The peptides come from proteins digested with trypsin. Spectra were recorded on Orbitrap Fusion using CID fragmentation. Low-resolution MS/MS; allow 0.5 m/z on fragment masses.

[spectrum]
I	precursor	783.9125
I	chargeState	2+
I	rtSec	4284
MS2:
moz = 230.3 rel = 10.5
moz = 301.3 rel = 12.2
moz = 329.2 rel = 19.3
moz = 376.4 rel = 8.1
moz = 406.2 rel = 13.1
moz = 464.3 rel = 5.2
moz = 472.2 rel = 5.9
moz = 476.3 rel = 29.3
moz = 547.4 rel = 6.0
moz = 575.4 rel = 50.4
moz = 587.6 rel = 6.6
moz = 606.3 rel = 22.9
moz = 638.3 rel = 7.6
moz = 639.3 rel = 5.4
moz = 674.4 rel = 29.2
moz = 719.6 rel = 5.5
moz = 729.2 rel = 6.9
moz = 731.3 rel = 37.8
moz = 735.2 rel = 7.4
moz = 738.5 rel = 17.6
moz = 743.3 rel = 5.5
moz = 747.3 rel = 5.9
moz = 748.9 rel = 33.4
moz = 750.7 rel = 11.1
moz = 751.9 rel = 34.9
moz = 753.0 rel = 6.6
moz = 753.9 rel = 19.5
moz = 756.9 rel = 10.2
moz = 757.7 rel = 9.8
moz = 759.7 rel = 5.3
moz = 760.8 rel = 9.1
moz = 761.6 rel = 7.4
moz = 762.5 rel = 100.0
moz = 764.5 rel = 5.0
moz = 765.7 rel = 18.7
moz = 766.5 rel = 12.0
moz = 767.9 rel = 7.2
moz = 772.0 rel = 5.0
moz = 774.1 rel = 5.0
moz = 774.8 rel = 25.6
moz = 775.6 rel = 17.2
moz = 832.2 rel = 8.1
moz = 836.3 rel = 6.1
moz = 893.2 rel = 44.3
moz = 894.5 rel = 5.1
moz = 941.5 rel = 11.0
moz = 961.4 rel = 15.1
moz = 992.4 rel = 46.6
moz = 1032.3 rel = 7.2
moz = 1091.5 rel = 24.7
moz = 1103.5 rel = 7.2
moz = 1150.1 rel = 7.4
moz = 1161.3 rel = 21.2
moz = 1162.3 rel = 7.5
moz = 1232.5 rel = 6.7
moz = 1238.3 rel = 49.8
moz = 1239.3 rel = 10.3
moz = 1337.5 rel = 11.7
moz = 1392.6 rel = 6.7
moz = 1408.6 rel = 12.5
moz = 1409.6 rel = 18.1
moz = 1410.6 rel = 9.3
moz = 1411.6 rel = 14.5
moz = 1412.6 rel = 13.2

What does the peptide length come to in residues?
It contains 12 residues.

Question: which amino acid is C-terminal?
R = arginine.

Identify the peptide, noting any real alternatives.
[+229.1629]-VFVVGTEAEAC[+57.0215]R
Certainty: 99%
Lower-ranked matches: none found

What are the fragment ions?
406.2 → y3
606.3 → y5
735.2 → y6
836.3 → y7
893.2 → y8
992.4 → y9
1091.5 → y10
1238.3 → y11
329.2 → b1
476.3 → b2
575.4 → b3
674.4 → b4
731.3 → b5
832.2 → b6
961.4 → b7
1232.5 → b10
1392.6 → b11
301.3 → a1
547.4 → a3
774.8 → precursor-H2O^2
1239.3 → y11+i